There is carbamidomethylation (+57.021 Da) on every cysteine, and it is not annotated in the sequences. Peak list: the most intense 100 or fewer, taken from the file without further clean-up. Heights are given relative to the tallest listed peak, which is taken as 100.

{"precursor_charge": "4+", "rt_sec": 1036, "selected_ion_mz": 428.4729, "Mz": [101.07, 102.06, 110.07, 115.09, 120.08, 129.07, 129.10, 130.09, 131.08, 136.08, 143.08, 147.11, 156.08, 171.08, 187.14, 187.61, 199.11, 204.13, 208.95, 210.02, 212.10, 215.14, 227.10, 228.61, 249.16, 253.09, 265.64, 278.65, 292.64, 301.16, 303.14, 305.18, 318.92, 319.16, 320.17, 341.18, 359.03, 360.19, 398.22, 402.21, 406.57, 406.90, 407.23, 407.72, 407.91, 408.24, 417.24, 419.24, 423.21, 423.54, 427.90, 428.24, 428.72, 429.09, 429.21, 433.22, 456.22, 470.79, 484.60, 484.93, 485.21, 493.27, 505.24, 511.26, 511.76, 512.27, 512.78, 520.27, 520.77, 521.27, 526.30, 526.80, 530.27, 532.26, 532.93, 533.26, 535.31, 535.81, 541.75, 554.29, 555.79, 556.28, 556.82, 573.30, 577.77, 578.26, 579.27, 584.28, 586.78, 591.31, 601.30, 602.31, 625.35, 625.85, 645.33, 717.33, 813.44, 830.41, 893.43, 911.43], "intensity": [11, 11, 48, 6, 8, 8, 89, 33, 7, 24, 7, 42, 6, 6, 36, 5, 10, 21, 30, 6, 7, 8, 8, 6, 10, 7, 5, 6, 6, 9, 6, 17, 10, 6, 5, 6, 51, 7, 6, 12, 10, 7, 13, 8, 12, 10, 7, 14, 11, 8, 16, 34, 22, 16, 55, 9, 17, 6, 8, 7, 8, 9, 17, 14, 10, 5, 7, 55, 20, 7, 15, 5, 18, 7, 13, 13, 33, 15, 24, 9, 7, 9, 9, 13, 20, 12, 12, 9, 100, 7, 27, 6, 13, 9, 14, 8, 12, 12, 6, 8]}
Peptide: SRSAQAAPEPRFEHK - near certain
Modified residues: none; Elemental formula: C73H115N25O23; Precursor mass error: +1.6 ppm; Intensity explained: 33%; Order not shown by the fragments: S1-A4, P8-E9, P10-H14
Assigned peaks:
mz,ion
101.07,Imm-Q
102.06,Imm-E
110.07,Imm-H
120.08,Imm-F
129.10,y1-H2O
130.09,y1-NH3
147.11,y1
265.64,b5++
292.64,b6-NH3++
301.16,b6++
398.22,y6-H2O++
402.21,b4
407.23,y6++
433.22,int. RFE
511.26,y8-H2O++
511.76,y8-H2O++ iso1
520.27,y8++
520.77,y8++ iso1
521.27,y8++ iso2
530.27,b5
555.79,y9++
556.28,y9++ iso1
584.28,b6-NH3
591.31,y10++
601.30,b6
602.31,b6 iso1
813.44,y6

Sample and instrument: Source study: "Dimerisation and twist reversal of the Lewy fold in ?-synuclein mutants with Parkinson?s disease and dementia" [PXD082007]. Sample source (organism): Homo sapiens. Conditions of this sample: material: brain; extract: sarkosyl-insoluble fraction; clinical group: Parkinson's disease; method: label-free LC-MS/MS, Q Exactive Plus. Proteins were cut into peptides with trypsin. MS/MS fragmentation: HCD.